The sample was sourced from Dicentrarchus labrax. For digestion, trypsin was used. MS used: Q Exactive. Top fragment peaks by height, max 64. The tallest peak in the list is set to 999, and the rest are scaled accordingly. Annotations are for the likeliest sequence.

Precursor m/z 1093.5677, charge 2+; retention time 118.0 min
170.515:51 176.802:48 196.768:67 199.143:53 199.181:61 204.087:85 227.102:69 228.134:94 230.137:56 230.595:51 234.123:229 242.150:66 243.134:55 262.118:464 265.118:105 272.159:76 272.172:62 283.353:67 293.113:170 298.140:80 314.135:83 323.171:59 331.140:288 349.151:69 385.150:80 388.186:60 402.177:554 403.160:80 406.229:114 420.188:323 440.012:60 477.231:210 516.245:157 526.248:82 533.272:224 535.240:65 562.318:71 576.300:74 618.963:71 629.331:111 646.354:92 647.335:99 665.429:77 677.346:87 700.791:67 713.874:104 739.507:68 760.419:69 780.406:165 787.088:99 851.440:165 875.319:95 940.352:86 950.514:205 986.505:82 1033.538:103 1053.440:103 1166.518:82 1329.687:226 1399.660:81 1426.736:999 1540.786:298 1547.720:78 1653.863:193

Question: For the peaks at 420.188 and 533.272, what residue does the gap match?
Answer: The difference is 113.084, which corresponds to leucine or isoleucine (L/I), residue mass 113.084.

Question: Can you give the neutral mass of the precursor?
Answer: Applying (m/z − 1.00728) × 2 yields 2185.121 Da.

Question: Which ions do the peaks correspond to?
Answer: 228.13 -> int IN | 234.12 -> a2 | 262.12 -> b2 | 272.16 -> int SAI | 323.17 -> int PPQ | 331.14 -> b3-H2O | 349.15 -> b3 | 402.18 -> b4-H2O | 403.16 -> b4-NH3 | 420.19 -> b4 | 477.23 -> y5 | 516.25 -> b5-NH3 | 533.27 -> b5 | 576.30 -> y6 | 629.33 -> b6-NH3 | 646.35 -> b6 | 647.34 -> y7 | 713.87 -> y14(2+) | 760.42 -> y8 | 1033.54 -> y10 | 1329.69 -> y13 | 1540.79 -> y15 | 1653.86 -> y16

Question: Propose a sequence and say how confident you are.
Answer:
1) NFSAIINPPQAC[+57.0215]ILAVGGSEK	very strong, 99%

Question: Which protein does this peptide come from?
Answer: Acetyltransferase component of pyruvate dehydrogenase complex (dlat, A0A8P4KE63), residues 568 to 588.

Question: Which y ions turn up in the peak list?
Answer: y5, y6, y7, y8, y10, y13, y14, y15 and y16.

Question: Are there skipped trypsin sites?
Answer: None present.